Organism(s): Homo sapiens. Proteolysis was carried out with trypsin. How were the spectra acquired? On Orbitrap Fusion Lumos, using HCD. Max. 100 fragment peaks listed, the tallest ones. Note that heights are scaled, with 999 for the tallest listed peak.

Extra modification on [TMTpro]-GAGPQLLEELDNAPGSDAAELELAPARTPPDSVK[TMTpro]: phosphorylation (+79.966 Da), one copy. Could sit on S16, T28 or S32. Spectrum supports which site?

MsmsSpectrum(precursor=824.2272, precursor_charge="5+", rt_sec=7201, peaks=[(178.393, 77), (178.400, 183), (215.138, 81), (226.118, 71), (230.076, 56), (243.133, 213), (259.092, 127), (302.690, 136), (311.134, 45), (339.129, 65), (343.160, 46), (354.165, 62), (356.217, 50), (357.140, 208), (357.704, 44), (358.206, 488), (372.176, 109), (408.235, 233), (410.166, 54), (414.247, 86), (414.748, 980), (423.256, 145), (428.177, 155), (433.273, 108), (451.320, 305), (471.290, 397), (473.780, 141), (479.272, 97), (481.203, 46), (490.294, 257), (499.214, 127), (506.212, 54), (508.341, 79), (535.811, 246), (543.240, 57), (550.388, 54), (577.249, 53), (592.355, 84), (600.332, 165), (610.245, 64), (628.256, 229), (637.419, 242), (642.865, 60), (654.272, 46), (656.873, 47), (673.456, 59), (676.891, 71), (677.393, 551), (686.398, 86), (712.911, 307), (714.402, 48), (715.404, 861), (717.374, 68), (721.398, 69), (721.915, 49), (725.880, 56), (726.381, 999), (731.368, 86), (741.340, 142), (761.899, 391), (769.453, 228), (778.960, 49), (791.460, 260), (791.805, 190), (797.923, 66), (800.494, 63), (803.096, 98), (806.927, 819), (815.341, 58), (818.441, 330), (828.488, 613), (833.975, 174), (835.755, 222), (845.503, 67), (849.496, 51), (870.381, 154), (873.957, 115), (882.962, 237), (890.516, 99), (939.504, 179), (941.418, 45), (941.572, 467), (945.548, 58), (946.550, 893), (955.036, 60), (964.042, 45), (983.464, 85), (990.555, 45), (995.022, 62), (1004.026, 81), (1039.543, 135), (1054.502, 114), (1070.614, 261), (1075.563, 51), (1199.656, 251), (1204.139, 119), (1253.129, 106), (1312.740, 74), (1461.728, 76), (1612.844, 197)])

The peptide is [TMTpro]-GAGPQLLEELDNAPGSDAAELELAPART[Phospho]PPDSVK[TMTpro], with the modification on T28. There is a fit between y6++ at 473.780, y3+ at 637.419 and y6+ at 946.550 and T28, and none between y6++ at 473.780, y3+ at 637.419 and y6+ at 946.550 and S32. The evidence from y10++ at 726.381, y11++ at 761.899 and y12++ at 818.441 fits T28 and not S16.

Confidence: 0.99
Peak assignments: 215.138 int. LE-CO, 226.118 int. PQ, 230.076 int. DN, 243.133 int. LE, 259.092 int. EE, 343.160 int. LDN, 354.165 int. LEE-H2O, 356.217 int. LLE, 357.140 int. PGSD, 372.176 int. LEE, 428.177 int. PGSDA, 433.273 b2+, 451.320 y1+, 473.780 y6++, 490.294 b3+, 499.214 int. PGSDAA, 506.212 int. PART[Phospho], 550.388 y2+, 637.419 y3+, 677.393 y10-H3PO4++, 712.911 y11-H3PO4++, 715.404 b5+, 717.374 y10-H2O++, 726.381 y10++, 761.899 y11++, 769.453 y12-H3PO4++, 800.494 a6+, 818.441 y12++, 828.488 b6+, 833.975 y13-H3PO4++, 835.755 y21+++, 849.496 y5+, 873.957 y13-H2O++, 882.962 y13++, 890.516 y14-H3PO4++, 939.504 y14++, 941.572 b7+, 946.550 y6+, 955.036 y15-H3PO4++, 990.555 y16-H3PO4++, 995.022 y15-H2O++, 1004.026 y15++, 1039.543 y16++, 1070.614 b8+, 1199.656 b9+, 1204.139 y21-H3PO4++, 1253.129 y21++, 1312.740 b10+, 1612.844 b13+